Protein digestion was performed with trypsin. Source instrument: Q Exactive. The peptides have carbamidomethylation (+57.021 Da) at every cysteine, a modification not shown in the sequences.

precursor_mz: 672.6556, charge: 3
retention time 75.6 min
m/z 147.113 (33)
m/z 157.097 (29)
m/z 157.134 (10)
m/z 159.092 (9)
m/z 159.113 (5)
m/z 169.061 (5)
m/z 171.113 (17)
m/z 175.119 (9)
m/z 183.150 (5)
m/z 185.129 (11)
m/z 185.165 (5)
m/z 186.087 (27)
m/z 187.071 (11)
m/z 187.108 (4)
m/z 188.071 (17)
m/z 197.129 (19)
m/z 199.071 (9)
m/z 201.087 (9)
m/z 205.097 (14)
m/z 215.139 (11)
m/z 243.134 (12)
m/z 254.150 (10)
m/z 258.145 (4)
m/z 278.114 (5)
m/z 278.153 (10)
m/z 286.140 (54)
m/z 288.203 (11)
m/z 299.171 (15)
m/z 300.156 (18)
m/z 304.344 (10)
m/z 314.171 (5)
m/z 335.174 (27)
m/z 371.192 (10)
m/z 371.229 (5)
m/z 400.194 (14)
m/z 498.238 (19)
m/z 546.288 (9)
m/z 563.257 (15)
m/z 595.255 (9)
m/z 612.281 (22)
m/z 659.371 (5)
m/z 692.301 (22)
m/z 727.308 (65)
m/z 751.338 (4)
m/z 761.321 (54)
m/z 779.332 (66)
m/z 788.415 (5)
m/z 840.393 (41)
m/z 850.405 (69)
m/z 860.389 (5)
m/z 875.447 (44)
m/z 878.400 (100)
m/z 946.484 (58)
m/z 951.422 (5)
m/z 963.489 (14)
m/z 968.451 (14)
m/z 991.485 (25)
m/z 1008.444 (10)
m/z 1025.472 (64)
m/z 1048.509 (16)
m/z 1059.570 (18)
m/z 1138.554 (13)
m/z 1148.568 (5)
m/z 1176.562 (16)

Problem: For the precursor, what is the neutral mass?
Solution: 2014.945 Da, the result of (m/z minus 1.00728) times 3.

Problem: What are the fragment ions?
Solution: 147.113 is y1 +K; 278.153 is y2 +M; 335.174 is y3 +G; 498.238 is y4 +Y; 612.281 is y5 +N; 727.308 is y6 +D; 840.393 is y7 +I; 968.451 is y8 +Q; 1025.472 is y9 +G; 1138.554 is y10 +L; 400.194 is b3 +RNE; 563.257 is b4 +Y; 692.301 is b5 +E; 779.332 is b6 +S; 878.400 is b7 +V; 991.485 is b8 +L; 1048.509 is b9 +G; 1176.562 is b10 +Q; 595.255 is y5-NH3; 951.422 is y8-NH3; 1008.444 is y9-NH3; 761.321 is b6-H2O; 860.389 is b7-H2O; 751.338 is a6; 850.405 is a7; 963.489 is a8; 1148.568 is a10; 159.113 is int(SV-CO); 171.113 is int(LG); 186.087 is int(GQ); 187.108 is int(SV); 278.114 is int(NY); 299.171 is int(LGQ)

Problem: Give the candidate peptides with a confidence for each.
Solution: RNEYESVLGQIDNYGMK, 0.99
Looks chimeric with: VGEIASELEELR (2+), giving 157.097 is b2; 175.119 is y1; 286.140 is b3; 288.203 is y2; 546.288 is y4; 659.371 is y5; 788.415 is y6; 875.447 is y7; 946.484 is y8; 1059.570 is y9